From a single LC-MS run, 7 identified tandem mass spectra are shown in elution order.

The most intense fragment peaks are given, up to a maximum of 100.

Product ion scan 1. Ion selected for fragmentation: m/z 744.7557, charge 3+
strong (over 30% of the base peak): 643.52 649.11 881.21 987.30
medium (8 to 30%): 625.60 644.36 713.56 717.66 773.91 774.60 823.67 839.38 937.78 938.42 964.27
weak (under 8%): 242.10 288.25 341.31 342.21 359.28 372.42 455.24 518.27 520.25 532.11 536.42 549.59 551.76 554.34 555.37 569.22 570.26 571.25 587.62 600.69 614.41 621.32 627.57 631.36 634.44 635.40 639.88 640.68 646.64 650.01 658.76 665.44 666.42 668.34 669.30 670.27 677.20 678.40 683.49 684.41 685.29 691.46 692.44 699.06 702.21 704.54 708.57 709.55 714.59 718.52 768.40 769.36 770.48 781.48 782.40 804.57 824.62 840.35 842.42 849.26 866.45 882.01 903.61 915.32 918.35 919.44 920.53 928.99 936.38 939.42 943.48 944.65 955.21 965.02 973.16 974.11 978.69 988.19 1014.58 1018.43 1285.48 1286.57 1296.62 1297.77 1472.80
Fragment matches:
| m/z | ion |
|---|---|
| 288.25 | y2 +IR |
| 518.27 | y4 +TE |
| 1296.62 | y12 |
| 649.11 | y12^2+ |
| 717.66 | y13^2+ +H |
| 773.91 | y14^2+ +L |
| 823.67 | y15^2+ +V |
| 881.21 | y16^2+ +D |
| 937.78 | y17^2+ +I |
| 625.60 | y17^3+ |
| 987.30 | y18^2+ +V |
| 359.28 | b3 +QMV |
| 973.16 | b18^2+ |
| 242.10 | b2-H2O |
| 342.21 | b3-NH3 |
| 455.24 | b4-NH3 |
| 569.22 | b5-H2O |
| 570.26 | b5-NH3 |
| 668.34 | b6-H2O |
| 669.30 | b6-NH3 |
| 781.48 | b7-H2O |
| 919.44 | b8-NH3 |
| 964.27 | b18-H2O^2+ |
| 571.25 | b5-NH3 iso1 |
| 670.27 | b6-NH3 iso1 |
| 782.40 | b7-H2O iso1 |
| 920.53 | b8-NH3 iso1 |
| 1297.77 | y12 iso1 |
Best candidate: QMVIDVLHPGKATVPKTEIR (0.99)
Modified residues: none | Matched intensity: 42% | Bond coverage: 9 of 19 | Taxon: Homo sapiens | Precursor neutral mass: 2231.245 Da | Order not shown by the fragments: Q1-M2, P9-K16, T17-E18, I19-R20

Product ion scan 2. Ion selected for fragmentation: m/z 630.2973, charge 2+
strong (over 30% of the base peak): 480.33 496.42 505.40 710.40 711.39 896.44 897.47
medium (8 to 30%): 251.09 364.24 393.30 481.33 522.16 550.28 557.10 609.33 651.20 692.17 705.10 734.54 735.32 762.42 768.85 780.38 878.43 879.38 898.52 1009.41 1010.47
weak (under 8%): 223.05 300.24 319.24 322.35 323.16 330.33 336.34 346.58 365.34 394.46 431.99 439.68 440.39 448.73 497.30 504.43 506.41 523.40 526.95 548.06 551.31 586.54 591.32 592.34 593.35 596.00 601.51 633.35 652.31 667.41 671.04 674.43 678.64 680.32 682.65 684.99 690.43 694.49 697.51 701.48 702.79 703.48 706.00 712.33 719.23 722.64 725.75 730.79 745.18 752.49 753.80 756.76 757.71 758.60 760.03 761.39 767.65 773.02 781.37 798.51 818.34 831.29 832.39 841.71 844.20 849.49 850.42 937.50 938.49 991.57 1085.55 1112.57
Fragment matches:
| m/z | ion |
|---|---|
| 322.35 | y2 +FR |
| 393.30 | y3 +A |
| 480.33 | y4 +S |
| 609.33 | y5 +E |
| 710.40 | y6 +T |
| 896.44 | y7 +W |
| 1009.41 | y8 +I |
| 505.40 | y8^2+ |
| 1112.57 | y9 +C |
| 557.10 | y9^2+ |
| 251.09 | b2 +FC |
| 364.24 | b3 +I |
| 550.28 | b4 +W |
| 651.20 | b5 +T |
| 780.38 | b6 +E |
| 938.49 | b8 +SA |
| 1085.55 | b9 +F |
| 591.32 | y5-H2O |
| 878.43 | y7-H2O |
| 991.57 | y8-H2O |
| 496.42 | y8-H2O^2+ |
| 633.35 | b5-H2O |
| 762.42 | b6-H2O |
| 223.05 | a2 |
| 365.34 | b3 iso1 |
| 481.33 | y4 iso1 |
| 551.31 | b4 iso1 |
| 652.31 | b5 iso1 |
| 711.39 | y6 iso1 |
| 781.37 | b6 iso1 |
| 897.47 | y7 iso1 |
| 1010.47 | y8 iso1 |
Best candidate: FCIWTESAFR (0.90)
Taxon: Homo sapiens | Precursor neutral mass: 1258.580 Da

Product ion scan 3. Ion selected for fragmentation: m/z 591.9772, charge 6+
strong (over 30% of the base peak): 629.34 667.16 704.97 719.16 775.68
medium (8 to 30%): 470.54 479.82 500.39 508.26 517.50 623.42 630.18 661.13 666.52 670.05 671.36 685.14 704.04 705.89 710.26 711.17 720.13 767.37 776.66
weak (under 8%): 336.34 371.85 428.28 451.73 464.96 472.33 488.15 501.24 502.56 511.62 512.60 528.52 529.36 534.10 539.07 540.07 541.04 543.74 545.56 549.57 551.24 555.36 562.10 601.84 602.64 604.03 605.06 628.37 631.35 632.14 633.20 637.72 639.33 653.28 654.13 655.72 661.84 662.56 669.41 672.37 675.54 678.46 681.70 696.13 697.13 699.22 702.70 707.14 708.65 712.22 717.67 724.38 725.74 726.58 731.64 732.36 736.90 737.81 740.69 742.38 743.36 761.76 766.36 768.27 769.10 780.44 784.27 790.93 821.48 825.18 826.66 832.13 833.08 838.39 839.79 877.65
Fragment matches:
| m/z | ion |
|---|---|
| 671.36 | y6 |
| 742.38 | y7 +A |
| 704.97 | y13^2+ |
| 629.34 | y17^3+ |
| 719.16 | b12^2+ |
| 775.68 | b13^2+ +L |
| 672.37 | y6 iso1 |
| 743.36 | y7 iso1 |
Best candidate: KFLVHNVKELEVLLMCNKSYCAEIAHNVSSK (0.90)
Taxon: Homo sapiens | Precursor neutral mass: 3545.820 Da

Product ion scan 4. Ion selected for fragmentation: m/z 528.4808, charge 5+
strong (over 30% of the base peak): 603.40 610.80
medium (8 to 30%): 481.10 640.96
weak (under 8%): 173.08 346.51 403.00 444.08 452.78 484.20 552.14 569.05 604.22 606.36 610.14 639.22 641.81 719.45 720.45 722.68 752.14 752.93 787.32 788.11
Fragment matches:
| m/z | ion |
|---|---|
| 552.14 | y9^2+ |
| 603.40 | y15^3+ |
| 640.96 | y16^3+ +I |
| 719.45 | b7 |
| 173.08 | a2 |
| 720.45 | b7 iso1 |
Best candidate: SLGKYGIICMEDLIHEIYTVGKR (0.90)
Taxon: Homo sapiens | Precursor neutral mass: 2637.368 Da

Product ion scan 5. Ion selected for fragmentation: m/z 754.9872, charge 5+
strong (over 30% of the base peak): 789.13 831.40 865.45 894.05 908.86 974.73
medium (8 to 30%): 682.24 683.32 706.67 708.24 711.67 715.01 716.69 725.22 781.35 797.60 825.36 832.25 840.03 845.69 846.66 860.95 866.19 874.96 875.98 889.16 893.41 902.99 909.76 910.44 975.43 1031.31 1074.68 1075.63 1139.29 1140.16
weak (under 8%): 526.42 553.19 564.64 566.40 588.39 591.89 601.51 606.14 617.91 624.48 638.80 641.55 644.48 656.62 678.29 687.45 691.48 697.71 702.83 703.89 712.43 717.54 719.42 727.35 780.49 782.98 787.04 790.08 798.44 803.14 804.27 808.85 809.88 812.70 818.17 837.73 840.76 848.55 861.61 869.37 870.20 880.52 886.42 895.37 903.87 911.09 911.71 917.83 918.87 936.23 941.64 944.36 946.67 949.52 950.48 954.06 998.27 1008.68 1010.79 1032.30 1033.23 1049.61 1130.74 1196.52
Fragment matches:
| m/z | ion |
|---|---|
| 789.13 | y13^2+ |
| 845.69 | y14^2+ +I |
| 974.73 | y16^2+ +EE |
| 1031.31 | y17^2+ +L |
| 1074.68 | y18^2+ +S |
| 1139.29 | y19^2+ +E |
| 797.60 | y20^3+ +L |
| 831.40 | y21^3+ +T |
| 874.96 | y22^3+ +M |
| 908.86 | y23^3+ +T |
| 949.52 | b9 |
| 950.48 | b9 iso1 |
Best candidate: SLITSDKGFVTMTLESLEEIQDVSCAWKELNRK (0.90)
Taxon: Homo sapiens | Precursor neutral mass: 3769.900 Da

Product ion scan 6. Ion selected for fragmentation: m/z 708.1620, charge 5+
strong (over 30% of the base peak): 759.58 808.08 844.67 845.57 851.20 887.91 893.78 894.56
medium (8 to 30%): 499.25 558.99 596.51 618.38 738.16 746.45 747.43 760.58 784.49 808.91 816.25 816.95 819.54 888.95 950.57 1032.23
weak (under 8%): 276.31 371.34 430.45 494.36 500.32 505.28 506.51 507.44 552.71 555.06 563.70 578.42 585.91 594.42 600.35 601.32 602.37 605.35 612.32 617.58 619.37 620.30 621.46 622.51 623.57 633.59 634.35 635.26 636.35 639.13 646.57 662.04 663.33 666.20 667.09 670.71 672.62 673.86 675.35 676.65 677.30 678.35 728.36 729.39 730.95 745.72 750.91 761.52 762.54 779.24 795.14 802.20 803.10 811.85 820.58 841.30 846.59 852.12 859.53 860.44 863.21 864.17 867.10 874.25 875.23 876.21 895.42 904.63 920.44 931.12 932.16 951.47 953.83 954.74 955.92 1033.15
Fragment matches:
| m/z | ion |
|---|---|
| 759.58 | y13^2+ |
| 816.25 | y14^2+ +L |
| 844.67 | y15^2+ +G |
| 596.51 | y16^3+ +V |
| 950.57 | y17^2+ +L |
| 1032.23 | y18^2+ +Y |
| 784.49 | y21^3+ +SEA |
| 808.08 | y22^3+ +A |
| 851.20 | y23^3+ +E |
| 505.28 | b5 |
| 618.38 | b6 +I |
| 675.35 | b7 +G |
| 746.45 | b8 +A |
| 859.53 | b9 +L |
| 558.99 | b11^2+ +QE |
| 819.54 | b16^2+ |
| 893.78 | y24^3+ or y16^2+ |
| 619.37 | b6 iso1 |
| 747.43 | b8 iso1 |
| 860.44 | b9 iso1 |
Best candidate: FQSAAIGALQEASEAYLVGLFEDTNLCAIHAKR (0.90)
Taxon: Homo sapiens | Precursor neutral mass: 3535.774 Da

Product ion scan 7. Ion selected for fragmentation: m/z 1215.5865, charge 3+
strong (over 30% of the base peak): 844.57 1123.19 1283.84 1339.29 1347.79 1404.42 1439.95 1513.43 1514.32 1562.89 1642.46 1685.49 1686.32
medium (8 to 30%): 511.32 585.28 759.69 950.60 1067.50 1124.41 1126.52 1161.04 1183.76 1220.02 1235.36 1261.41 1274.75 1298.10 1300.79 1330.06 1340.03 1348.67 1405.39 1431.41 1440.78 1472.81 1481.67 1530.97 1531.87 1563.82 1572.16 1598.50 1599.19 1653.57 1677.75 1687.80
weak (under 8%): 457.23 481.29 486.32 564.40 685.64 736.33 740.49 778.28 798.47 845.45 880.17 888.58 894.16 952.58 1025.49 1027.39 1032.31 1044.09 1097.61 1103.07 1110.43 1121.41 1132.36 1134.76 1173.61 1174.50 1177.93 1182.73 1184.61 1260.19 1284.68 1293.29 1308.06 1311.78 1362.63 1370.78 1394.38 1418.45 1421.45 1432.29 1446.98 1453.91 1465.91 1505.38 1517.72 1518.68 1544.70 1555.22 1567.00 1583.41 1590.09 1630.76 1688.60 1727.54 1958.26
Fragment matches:
| m/z | ion |
|---|---|
| 511.32 | y4 |
| 798.47 | y7 +CAI |
| 1025.49 | y9 +NL |
| 1126.52 | y10 +T |
| 1370.78 | y12 +ED |
| 1517.72 | y13 +F |
| 759.69 | y13^2+ |
| 1630.76 | y14 +L |
| 1687.80 | y15 +G |
| 844.57 | y15^2+ |
| 894.16 | y16^2+ +V |
| 950.60 | y17^2+ +L |
| 1032.31 | y18^2+ +Y |
| 1067.50 | y19^2+ +A |
| 1132.36 | y20^2+ +E |
| 1183.76 | y21^2+ +C |
| 1283.84 | y23^2+ +EA |
| 1347.79 | y24^2+ +Q |
| 1404.42 | y25^2+ +L |
| 1439.95 | y26^2+ +A |
| 1513.43 | y27^2+ +M[+15.9949] |
| 1562.89 | y28^2+ +V |
| 1598.50 | y29^2+ +A |
| 1685.49 | y31^2+ +SS |
| 1260.19 | b23^2+ |
| 1274.75 | y23-H2O^2+ |
| 1518.68 | y13 iso1 |
| 1688.60 | y15 iso1 |
Best candidate: FQSSAVM[+15.9949]ALQEACEAYLVGLFEDTNLCAIHAKR (0.90)
Taxon: Homo sapiens | Precursor neutral mass: 3643.738 Da

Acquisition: Sample: Homo sapiens. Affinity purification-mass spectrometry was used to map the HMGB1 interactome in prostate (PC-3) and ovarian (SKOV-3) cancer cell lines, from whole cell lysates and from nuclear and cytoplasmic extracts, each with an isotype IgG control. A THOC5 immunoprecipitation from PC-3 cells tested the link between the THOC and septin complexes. Sample details: material: cancer cells. The protease used was trypsin. Instrument: LTQ Orbitrap Velos; fragmentation: CID. Fragment masses are of low resolution, good to about 0.5 m/z.